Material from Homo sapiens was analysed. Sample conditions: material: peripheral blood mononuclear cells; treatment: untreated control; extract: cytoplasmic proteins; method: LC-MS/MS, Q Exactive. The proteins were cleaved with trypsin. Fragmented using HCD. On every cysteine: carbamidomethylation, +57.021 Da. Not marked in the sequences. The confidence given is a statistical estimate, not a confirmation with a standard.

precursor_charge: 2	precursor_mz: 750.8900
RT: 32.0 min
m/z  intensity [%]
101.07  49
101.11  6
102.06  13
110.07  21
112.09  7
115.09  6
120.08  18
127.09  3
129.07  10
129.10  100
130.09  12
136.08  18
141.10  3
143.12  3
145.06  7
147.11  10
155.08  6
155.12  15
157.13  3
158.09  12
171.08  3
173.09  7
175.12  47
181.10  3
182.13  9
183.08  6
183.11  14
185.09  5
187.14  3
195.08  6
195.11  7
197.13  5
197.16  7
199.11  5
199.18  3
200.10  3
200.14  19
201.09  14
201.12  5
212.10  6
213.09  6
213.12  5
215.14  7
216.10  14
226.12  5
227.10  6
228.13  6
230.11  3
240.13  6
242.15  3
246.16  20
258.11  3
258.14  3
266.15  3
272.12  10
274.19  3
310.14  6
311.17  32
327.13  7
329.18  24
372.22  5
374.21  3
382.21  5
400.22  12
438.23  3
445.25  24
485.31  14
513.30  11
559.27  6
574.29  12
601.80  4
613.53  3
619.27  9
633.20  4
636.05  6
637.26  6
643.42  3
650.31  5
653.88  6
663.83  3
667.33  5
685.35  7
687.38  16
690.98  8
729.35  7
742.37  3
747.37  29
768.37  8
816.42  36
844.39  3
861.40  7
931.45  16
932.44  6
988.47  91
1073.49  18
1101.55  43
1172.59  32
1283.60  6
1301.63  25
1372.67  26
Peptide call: KAEALGDELEAQAR (prob. 0.99)
Monoisotopic mass: 1499.7580 Da
Error: +5.0 ppm
Share of listed intensity explained: 57%
Organism: Homo sapiens
Measured neutral mass: 1499.765 Da
Peak assignments: 101.07 imm Q, 101.11 a_1, 102.06 imm E, 112.09 imm R-NH3, 158.09 y_1-NH3, 173.09 int. AE-CO, 175.12 y_1, 182.13 b_2-H2O, 183.08 int. AE-H2O, 183.11 b_2-NH3, 200.10 int. AQ, 200.14 b_2, 201.09 int. AE, 242.15 int. ALG, 246.16 y_2, 272.12 int. AEA, 311.17 b_3-H2O, 329.18 b_3, 372.22 a_4, 374.21 y_3, 382.21 b_4-H2O, 400.22 b_4, 445.25 y_4, 485.31 a_5, 513.30 b_5, 574.29 y_5, 663.83 b_13^2, 667.33 b_7-H2O, 685.35 b_7, 687.38 y_6, 742.37 precursor-NH3^2, 816.42 y_7, 931.45 y_8, 988.47 y_9, 1101.55 y_10, 1172.59 y_11, 1301.63 y_12, 1372.67 y_13